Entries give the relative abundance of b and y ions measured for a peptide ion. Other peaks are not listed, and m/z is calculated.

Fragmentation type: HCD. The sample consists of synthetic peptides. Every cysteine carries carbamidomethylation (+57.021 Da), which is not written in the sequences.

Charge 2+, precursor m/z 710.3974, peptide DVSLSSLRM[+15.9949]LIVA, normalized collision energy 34
(189.123, 930)[y2] (215.103, 820)[b2] (302.135, 630)[b3] (415.219, 120)[b4] (429.738, 150)[b8++] (502.251, 110)[b5]
(503.255, 700)[b9++] (559.797, 50)[b10++] (616.339, 20)[b11++] (718.428, 90)[y6] (831.512, 60)[y7] (858.468, 160)[b8]
(918.544, 150)[y8] (1118.587, 1000)[b10] (1205.692, 140)[y11] (1231.672, 730)[b11]

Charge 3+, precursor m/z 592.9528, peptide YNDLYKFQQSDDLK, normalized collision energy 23
(147.113, 40)[y1] (278.114, 270)[b2] (393.140, 160)[b3] (506.225, 70)[b4] (554.785, 240)[y9++] (636.317, 600)[y10++]
(669.288, 70)[b5] (692.859, 230)[y11++] (750.372, 1000)[y12++] (807.394, 620)[y13++] (944.451, 30)[b7] (1108.563, 40)[y9]
(1271.627, 10)[y10]

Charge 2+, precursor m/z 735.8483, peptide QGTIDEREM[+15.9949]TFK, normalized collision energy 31
(147.113, 1000)[y1] (186.087, 500)[b2] (287.135, 500)[b3] (294.181, 917)[y2] (395.229, 417)[y3] (478.729, 500)[y7++]
(515.246, 167)[b5] (536.242, 83)[y8++] (542.264, 167)[y4] (589.261, 167)[b10++] (643.308, 250)[y10++] (662.796, 333)[b11++]
(671.307, 83)[y5] (671.819, 417)[y11++] (827.408, 167)[y6] (929.432, 250)[b8] (956.451, 583)[y7] (1071.478, 583)[y8]
(1076.468, 83)[b9] (1177.515, 167)[b10] (1184.562, 250)[y9] (1285.609, 167)[y10] (1324.584, 250)[b11] (1342.631, 250)[y11]

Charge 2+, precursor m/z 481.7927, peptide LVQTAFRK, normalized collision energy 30
(147.113, 30)[y1] (213.160, 290)[b2] (303.214, 30)[y2] (341.218, 70)[b3] (375.716, 250)[y6++] (425.251, 220)[y7++]
(442.266, 10)[b4] (450.282, 90)[y3] (521.319, 200)[y4] (622.367, 570)[y5] (750.426, 1000)[y6] (816.473, 10)[b7]
(849.494, 80)[y7]

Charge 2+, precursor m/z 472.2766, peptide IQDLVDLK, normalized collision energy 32
(147.113, 230)[y1] (242.150, 300)[b2] (260.197, 760)[y2] (294.192, 10)[y5++] (357.177, 240)[b3] (375.224, 420)[y3]
(415.735, 20)[y7++] (470.261, 30)[b4] (474.292, 200)[y4] (569.329, 10)[b5] (587.376, 240)[y5] (702.403, 1000)[y6]
(830.462, 420)[y7]